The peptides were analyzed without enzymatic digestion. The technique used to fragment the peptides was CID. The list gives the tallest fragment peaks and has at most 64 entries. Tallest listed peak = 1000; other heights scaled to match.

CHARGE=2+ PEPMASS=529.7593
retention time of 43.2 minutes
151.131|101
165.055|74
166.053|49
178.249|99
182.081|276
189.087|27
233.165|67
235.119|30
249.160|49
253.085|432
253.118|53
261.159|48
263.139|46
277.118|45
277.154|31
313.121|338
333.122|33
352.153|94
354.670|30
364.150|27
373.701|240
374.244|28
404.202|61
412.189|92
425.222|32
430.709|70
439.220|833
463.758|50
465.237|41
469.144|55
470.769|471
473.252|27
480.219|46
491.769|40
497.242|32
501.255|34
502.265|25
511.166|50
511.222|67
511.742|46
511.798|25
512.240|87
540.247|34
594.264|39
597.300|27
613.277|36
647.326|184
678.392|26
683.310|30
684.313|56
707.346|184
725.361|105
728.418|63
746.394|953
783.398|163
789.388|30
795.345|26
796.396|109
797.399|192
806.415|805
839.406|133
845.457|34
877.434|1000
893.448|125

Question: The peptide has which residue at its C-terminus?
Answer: Y, tyrosine.

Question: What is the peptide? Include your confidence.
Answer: HPNGLQVMY
Match confidence: confident, 99%

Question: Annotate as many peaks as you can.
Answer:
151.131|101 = ?
165.055|74 = ?
166.053|49 = ?
178.249|99 = ?
182.081|276 = y(1)
189.087|27 = ?
233.165|67 = ?
235.119|30 = b(2)
249.160|49 = ?
253.085|432 = ?
253.118|53 = ?
261.159|48 = ?
263.139|46 = ?
277.118|45 = ?
277.154|31 = ?
313.121|338 = y(2)
333.122|33 = ?
352.153|94 = ?
354.670|30 = ?
364.150|27 = ?
373.701|240 = b(7)++
374.244|28 = ?
404.202|61 = ?
412.189|92 = y(3)
425.222|32 = ?
430.709|70 = b(8)-NH3++
439.220|833 = b(8)++
463.758|50 = ?
465.237|41 = ?
469.144|55 = ?
470.769|471 = ?
473.252|27 = ?
480.219|46 = ?
491.769|40 = ?
497.242|32 = ?
501.255|34 = b(5)-H2O
502.265|25 = ?
511.166|50 = ?
511.222|67 = ?
511.742|46 = ?
511.798|25 = ?
512.240|87 = ?
540.247|34 = y(4)
594.264|39 = ?
597.300|27 = ?
613.277|36 = ?
647.326|184 = b(6)
678.392|26 = ?
683.310|30 = ?
684.313|56 = ?
707.346|184 = ?
725.361|105 = ?
728.418|63 = ?
746.394|953 = b(7)
783.398|163 = ?
789.388|30 = ?
795.345|26 = ?
796.396|109 = ?
797.399|192 = ?
806.415|805 = ?
839.406|133 = ?
845.457|34 = ?
877.434|1000 = b(8)
893.448|125 = ?

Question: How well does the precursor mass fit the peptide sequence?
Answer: The error is +2.4 ppm relative to the theoretical m/z of 529.7580.

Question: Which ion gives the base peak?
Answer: m/z 877.434 represents b(8), namely the first 8 residues (HPNGLQVM), charge 1+.

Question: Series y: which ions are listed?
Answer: y1, y2, y3 and y4.

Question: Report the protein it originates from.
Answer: Conserved oligomeric Golgi complex subunit 2 (COG2, Q14746), residues 268 to 276.